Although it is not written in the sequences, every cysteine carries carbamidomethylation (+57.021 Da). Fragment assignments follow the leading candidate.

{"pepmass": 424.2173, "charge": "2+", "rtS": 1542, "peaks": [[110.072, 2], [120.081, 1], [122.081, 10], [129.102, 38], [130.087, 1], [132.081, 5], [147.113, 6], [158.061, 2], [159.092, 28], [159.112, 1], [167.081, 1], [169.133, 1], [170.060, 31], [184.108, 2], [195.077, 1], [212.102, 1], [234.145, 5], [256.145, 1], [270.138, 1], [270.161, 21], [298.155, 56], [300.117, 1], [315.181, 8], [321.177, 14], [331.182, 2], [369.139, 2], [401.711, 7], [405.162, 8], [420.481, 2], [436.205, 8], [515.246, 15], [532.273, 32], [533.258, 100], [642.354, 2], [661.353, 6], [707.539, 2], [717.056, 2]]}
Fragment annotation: [(147.113, "y1 +K"), (234.145, "y2 +S"), (321.177, "y3 +S"), (436.205, "y4 +N[Deamidated]"), (533.258, "y5 +P"), (661.353, "y6 +K"), (331.182, "y6 2+"), (315.181, "b2 +WK"), (129.102, "y1-H2O"), (130.087, "y1-NH3"), (515.246, "y5-H2O"), (298.155, "b2-NH3"), (300.117, "PN[Deamidated]S internal"), (159.092, "immonium W")]
Proposed sequence: WKPN[Deamidated]SSK (99%)
Mods: deamidation on N4 | Intensity explained: 67% | Protein: Cell division cycle-associated protein 3 (CDCA3, Q99618) | Precursor neutral mass: 846.420 Da | Residues whose order the peaks leave open: none

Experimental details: Biological source: Homo sapiens. Enzymatic digestion was performed using trypsin. Peptide fragmentation: HCD.